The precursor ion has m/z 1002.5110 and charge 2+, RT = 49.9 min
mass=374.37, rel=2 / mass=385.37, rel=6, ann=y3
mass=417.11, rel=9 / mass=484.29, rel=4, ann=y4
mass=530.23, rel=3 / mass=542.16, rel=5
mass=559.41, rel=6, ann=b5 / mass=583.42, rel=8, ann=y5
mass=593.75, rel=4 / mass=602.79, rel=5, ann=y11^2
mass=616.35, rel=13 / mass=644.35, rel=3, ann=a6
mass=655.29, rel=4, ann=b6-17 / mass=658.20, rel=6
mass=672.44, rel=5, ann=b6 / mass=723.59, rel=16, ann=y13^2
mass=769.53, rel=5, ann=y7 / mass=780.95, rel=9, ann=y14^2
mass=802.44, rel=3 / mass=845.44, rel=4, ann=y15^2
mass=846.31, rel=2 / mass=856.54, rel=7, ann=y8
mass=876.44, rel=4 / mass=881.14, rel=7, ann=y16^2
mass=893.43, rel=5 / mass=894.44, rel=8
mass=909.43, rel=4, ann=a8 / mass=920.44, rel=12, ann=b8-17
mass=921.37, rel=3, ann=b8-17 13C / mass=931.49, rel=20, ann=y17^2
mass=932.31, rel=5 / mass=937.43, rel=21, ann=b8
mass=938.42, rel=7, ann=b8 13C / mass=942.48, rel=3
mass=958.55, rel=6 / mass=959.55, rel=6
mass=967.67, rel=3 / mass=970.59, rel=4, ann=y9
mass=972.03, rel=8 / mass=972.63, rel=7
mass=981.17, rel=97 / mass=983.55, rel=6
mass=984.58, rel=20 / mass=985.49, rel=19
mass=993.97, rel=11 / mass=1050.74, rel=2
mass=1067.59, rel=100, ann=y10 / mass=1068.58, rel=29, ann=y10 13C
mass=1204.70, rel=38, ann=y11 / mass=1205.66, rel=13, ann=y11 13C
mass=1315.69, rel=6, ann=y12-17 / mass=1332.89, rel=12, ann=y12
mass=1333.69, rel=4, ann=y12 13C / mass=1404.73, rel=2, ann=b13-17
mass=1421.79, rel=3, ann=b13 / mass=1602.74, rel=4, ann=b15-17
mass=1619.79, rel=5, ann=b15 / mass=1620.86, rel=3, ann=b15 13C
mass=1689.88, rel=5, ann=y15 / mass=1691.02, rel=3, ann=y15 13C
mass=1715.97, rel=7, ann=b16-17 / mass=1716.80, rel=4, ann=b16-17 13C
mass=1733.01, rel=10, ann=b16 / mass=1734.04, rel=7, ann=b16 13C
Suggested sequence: [+43.0058]-VTAEDIQHPNSGEVVIPR (prob. 80%)
Measured neutral mass: 2003.007 Da

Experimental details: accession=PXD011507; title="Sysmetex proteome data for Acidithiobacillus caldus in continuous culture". Species: Acidithiobacillus caldus. The sample: strain: DSM 8584; genome: GCF_000175575.2; setting: axenic continuous culture, 38 °C; medium: Mackintosh basal salt medium with 5 mM potassium tetrathionate, pH 2.0. Cleavage enzyme: trypsin. Fragment spectra were generated by CID and measured on LTQ Orbitrap Elite. Fragment masses are of low resolution, good to about 0.5 m/z.